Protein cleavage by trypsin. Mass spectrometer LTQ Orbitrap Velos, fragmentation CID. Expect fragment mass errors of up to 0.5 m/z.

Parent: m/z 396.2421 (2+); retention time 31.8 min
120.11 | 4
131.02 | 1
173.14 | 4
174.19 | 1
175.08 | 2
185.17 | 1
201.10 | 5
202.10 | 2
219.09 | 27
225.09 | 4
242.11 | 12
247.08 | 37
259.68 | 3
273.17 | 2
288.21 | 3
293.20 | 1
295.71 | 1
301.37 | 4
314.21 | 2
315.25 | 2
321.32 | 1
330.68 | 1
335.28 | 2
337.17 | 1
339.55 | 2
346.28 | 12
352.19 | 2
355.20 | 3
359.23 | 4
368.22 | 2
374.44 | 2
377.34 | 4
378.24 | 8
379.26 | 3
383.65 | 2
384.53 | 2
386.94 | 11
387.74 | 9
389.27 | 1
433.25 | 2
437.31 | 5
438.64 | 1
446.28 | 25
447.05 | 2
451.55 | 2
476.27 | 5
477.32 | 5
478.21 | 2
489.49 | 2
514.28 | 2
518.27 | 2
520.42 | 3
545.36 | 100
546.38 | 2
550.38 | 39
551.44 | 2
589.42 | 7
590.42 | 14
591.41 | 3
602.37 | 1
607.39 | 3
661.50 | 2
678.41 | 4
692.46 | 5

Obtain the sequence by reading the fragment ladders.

Neutral mass 790.470 Da (precursor m/z 396.2421, 2+).

y ladder as read from the C-terminus, with water plus a proton (19.018) as the base:
y2 288.21: +269.19 = a gap consistent with L/I + R
y3 359.23: +71.02 = A
y4 446.28: +87.05 = S
y5 545.36: +99.08 = V
y6 692.46: +147.10 = F
Going from the last y ion to the whole peptide (MH+): 99.02 = V

We read the b series from the N-terminus, starting from a proton (1.007):
b2 247.08: +246.07 = a gap consistent with D + M, or F + V, or M(+15.99) + V
b3 346.28: +99.20 = V

These singly charged ions give only part of the sequence: VFVSA[gap 269.19].

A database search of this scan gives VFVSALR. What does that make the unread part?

269.19 Da is LR, whose residues add up to 269.185.
Whole peptide: calculated 790.470 Da, measured 790.470.

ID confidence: 0.99
Identified fragments: immonium F 120.11, a2 219.09, b2 247.08, y2 288.21, b3 346.28, y3 359.23, y4 446.28, a5 476.27, y5 545.36, y5 isotope 546.38, a6 589.42, y6 692.46